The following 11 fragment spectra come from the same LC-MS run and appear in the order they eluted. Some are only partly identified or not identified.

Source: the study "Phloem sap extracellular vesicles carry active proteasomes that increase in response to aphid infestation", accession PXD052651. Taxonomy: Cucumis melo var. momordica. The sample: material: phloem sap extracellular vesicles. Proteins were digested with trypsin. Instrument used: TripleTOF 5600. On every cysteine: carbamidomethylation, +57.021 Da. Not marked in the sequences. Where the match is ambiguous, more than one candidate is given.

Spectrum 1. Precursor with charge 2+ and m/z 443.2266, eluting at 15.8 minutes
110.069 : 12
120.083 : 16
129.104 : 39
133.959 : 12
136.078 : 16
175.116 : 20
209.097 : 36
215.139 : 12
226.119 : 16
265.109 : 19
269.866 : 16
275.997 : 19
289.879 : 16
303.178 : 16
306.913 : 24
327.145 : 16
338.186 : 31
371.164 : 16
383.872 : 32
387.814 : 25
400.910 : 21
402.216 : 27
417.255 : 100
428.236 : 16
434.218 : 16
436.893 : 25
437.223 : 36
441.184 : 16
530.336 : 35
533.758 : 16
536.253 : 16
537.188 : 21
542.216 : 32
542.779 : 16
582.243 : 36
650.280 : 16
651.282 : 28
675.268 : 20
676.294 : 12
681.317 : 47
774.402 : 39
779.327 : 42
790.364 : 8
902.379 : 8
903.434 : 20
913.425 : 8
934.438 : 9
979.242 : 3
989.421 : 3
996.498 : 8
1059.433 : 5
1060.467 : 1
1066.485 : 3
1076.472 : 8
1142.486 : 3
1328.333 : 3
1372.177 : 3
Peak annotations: nothing assigned
Proposed peptide: unknown
Measured neutral mass: 884.439 Da

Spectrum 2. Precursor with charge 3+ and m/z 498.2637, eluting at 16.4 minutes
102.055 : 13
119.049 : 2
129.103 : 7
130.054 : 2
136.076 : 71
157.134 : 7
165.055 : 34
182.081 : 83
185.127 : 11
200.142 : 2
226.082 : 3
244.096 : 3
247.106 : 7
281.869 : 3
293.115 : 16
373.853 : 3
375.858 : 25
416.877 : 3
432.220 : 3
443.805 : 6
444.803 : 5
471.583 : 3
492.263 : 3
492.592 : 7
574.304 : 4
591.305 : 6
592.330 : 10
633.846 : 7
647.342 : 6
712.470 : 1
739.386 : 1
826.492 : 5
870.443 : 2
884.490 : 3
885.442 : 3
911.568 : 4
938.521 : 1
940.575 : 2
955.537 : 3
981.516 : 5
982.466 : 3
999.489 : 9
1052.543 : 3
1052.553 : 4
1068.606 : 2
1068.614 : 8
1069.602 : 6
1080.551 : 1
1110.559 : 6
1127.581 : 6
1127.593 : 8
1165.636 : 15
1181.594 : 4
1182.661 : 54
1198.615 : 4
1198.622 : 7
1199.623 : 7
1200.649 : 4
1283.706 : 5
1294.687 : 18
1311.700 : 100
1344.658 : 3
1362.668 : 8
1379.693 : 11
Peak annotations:
- y9, 1052.553
- y10 +E, 1181.594
- y10²⁺, 591.305
- y11 +L, 1294.687
- y1-H2O, 129.103
- parent-H2O³⁺, 492.263
- parent-NH3³⁺, 492.592
- immonium E, 102.055
Proposed peptide: TPLEKEFRGNSSK (low, 40%)
Measured neutral mass: 1491.769 Da

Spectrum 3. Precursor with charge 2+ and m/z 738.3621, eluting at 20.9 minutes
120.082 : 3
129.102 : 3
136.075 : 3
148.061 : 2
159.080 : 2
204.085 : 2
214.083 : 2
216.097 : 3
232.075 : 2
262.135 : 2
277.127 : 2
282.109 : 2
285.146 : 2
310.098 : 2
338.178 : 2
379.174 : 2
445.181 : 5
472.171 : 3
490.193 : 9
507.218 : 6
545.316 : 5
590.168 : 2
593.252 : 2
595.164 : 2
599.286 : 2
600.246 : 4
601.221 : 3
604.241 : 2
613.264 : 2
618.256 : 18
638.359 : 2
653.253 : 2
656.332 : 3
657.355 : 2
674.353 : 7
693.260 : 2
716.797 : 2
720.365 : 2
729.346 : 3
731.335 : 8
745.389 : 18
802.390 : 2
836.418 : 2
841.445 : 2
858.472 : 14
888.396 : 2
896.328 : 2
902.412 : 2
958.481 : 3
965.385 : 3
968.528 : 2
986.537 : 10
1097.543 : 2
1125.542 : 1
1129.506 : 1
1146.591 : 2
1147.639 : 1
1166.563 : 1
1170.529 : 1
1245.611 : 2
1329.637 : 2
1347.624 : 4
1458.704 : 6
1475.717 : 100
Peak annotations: nothing assigned
Proposed peptide: no confident match
Measured neutral mass: 1474.710 Da

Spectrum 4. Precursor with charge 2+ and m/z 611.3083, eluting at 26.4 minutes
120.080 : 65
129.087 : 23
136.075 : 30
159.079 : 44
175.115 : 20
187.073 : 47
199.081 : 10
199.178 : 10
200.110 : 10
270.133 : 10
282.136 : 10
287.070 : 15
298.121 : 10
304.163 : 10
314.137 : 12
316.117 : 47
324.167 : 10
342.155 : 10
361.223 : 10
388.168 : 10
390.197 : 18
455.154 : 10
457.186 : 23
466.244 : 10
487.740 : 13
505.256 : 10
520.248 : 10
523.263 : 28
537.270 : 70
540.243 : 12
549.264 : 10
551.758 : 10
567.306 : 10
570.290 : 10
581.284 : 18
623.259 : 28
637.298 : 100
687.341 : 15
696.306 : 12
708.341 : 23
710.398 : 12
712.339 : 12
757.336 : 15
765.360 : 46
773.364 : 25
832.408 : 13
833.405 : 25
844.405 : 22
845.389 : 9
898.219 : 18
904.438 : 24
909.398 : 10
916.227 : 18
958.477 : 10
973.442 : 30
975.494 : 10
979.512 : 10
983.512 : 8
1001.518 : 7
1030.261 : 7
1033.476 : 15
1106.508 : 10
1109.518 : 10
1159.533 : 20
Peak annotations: nothing assigned
Proposed peptide: no reliable match
Measured neutral mass: 1220.602 Da

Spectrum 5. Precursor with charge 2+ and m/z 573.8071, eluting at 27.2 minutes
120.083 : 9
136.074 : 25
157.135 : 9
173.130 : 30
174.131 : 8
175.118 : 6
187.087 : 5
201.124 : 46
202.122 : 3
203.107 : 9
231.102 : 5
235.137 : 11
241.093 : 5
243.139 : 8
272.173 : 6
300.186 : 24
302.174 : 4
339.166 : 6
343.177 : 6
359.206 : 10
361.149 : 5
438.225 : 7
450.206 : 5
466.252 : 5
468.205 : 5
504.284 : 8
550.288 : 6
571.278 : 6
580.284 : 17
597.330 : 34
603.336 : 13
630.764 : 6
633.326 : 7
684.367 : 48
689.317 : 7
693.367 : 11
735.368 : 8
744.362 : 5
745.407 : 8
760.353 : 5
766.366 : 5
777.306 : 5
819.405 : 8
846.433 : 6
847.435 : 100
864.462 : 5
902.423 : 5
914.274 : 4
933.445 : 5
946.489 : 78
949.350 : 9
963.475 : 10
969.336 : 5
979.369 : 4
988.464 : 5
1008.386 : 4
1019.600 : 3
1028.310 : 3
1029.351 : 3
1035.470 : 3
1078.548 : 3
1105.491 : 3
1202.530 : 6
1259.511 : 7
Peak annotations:
- y1 +R, 175.118
- y2 +P, 272.173
- y5 +PVE, 597.330
- y6 +S, 684.367
- y7 +Y, 847.435
- y8 +V, 946.489
- b2 +SL, 201.124
- b3 +V, 300.186
- b5 +YS, 550.288
- a2, 173.130
- immonium Y, 136.074
- a2+i, 174.131
Proposed peptide: SLVYSPVEPR (medium, 80%)
Measured neutral mass: 1145.600 Da

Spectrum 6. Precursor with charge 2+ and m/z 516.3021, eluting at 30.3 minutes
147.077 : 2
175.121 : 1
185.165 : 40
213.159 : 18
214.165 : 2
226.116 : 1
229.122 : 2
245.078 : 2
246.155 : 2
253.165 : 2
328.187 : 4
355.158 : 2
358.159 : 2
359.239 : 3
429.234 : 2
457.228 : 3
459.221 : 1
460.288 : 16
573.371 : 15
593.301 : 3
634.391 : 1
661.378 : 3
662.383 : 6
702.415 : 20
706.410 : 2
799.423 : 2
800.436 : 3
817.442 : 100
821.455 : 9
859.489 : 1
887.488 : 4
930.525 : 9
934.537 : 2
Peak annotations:
- y1 +R, 175.121
- y3 +AL, 359.239
- y4 +T, 460.288
- y5 +L, 573.371
- b2 +VL, 213.159
- b3 +D, 328.187
- a2, 185.165
Proposed peptide: VLDMLTALR (fairly high, 90%)
Mods: none; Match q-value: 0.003; From protein: glucan endo-1,3-beta-D-glucosidase (E5676_scaffold480G00550, A0A5A7UDE1); Location: 43-51; Measured neutral mass: 1030.590 Da

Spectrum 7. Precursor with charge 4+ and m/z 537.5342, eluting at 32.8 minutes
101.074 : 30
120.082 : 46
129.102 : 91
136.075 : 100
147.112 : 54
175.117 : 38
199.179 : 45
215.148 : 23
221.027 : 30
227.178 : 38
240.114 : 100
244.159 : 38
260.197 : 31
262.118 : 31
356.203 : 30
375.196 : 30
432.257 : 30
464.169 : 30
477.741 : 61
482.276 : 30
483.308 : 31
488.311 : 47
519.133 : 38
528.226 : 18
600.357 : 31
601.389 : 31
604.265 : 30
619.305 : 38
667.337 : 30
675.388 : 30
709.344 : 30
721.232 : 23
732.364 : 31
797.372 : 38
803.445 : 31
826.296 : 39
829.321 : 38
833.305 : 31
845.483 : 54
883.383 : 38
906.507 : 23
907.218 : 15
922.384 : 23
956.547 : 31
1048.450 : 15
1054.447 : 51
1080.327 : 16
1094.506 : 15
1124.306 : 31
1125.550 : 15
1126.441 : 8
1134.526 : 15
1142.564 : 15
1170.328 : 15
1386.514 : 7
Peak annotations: nothing assigned
Proposed peptide: none found
Measured neutral mass: 2146.108 Da

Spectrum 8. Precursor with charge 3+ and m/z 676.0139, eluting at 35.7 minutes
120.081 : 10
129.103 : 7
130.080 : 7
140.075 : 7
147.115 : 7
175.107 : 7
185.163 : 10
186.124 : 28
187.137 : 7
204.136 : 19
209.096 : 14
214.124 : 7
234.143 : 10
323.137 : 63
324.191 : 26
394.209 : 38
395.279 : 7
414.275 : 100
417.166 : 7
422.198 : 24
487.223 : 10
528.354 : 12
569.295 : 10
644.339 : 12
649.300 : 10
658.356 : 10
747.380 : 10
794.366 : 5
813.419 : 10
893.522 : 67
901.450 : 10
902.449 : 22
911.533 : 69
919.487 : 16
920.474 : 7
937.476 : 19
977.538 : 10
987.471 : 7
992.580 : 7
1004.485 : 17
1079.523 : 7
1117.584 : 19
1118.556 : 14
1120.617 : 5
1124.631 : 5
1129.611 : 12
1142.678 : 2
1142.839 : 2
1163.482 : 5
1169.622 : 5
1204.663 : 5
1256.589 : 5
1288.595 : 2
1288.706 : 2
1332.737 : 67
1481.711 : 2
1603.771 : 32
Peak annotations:
- y1 +K, 147.115
- y2 +S, 234.143
- y6, 747.380
- y8 +EQ, 1004.485
- y9 +L, 1117.584
- y11²⁺ +GL, 644.339
- y14 +NSD, 1603.771
- b3 +[-17.0265]-QVL, 324.191
- y1-H2O, 129.103
- y8-NH3, 987.471
- immonium F, 120.081
Proposed peptide: [-17.0265]-QVLVNSDGLLEQTHFQSK (fairly high, 90%)
Mods: cyclisation to pyroglutamate on the N-terminus; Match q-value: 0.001; Measured neutral mass: 2025.020 Da

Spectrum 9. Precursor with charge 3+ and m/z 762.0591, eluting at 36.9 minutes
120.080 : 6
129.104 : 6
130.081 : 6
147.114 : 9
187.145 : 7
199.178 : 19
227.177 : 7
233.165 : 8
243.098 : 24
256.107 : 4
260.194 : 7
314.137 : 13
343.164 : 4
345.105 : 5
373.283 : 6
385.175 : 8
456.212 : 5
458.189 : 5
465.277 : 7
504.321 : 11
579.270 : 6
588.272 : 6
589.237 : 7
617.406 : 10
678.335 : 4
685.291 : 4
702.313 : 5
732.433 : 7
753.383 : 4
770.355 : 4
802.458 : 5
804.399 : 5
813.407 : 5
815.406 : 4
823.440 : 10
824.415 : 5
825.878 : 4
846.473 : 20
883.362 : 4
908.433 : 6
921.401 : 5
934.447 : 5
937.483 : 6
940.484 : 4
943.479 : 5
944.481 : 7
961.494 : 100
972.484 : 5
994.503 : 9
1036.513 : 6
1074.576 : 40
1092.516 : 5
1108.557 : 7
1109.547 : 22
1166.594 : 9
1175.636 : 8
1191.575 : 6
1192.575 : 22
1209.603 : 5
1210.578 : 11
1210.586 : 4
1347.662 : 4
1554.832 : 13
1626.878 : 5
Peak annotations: nothing assigned
Proposed peptide: no peptide assigned
Measured neutral mass: 2283.155 Da

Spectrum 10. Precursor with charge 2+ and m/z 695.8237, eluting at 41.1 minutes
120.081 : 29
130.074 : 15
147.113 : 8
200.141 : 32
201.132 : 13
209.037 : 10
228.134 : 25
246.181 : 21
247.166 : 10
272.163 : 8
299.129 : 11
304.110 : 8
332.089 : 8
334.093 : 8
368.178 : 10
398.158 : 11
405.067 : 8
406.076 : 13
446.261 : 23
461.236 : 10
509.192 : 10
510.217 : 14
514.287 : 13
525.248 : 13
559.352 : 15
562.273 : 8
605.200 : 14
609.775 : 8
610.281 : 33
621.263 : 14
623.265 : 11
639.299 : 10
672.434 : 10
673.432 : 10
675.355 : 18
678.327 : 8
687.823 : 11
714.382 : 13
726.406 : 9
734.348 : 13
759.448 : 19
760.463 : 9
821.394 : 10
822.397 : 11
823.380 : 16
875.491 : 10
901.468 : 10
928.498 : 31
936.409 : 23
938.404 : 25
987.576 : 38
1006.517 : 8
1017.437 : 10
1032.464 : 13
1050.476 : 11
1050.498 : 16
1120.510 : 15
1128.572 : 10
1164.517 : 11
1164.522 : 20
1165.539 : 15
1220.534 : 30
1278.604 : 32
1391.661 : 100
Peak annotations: nothing assigned
Proposed peptide: unassigned
Measured neutral mass: 1389.633 Da

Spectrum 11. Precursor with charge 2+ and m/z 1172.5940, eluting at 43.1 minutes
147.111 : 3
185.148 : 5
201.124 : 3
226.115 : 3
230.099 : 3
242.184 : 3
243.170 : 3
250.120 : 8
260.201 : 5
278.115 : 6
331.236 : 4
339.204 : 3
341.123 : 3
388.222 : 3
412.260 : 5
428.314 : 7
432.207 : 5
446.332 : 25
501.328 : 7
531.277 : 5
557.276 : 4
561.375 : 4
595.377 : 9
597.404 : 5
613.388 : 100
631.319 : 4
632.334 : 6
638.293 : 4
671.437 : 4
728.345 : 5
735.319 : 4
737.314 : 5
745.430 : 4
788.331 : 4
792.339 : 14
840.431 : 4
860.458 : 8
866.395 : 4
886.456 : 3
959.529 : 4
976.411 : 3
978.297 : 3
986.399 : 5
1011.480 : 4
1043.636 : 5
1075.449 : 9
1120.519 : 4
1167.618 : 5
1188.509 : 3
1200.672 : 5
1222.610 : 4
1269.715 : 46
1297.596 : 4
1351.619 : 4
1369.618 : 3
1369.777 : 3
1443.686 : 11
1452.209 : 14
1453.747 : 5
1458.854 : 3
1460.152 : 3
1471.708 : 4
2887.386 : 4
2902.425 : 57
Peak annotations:
- y1 +K, 147.111
- y2 +L, 260.201
- y3 +A, 331.236
- y7, 671.437
- y10 +IMQ, 1043.636
- y12 +PE, 1269.715
- b7, 735.319
- b8 +G, 792.339
- b11 +PDA, 1075.449
- y2-NH3, 243.170
- y6-NH3, 597.404
- b6-H2O, 557.276
- b8-CH4SO, 728.345
- b10-H2O, 986.399
- a3, 242.184
Proposed peptide: VLGASM[+15.9949]CGPDAPEIMQGIAVALK (fairly high, 90%)
Mods: oxidation on M6; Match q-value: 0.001; From protein: Glutathione reductase (E5676_scaffold434G002600, A0A5A7U178); Location: 432-454; Measured neutral mass: 2343.173 Da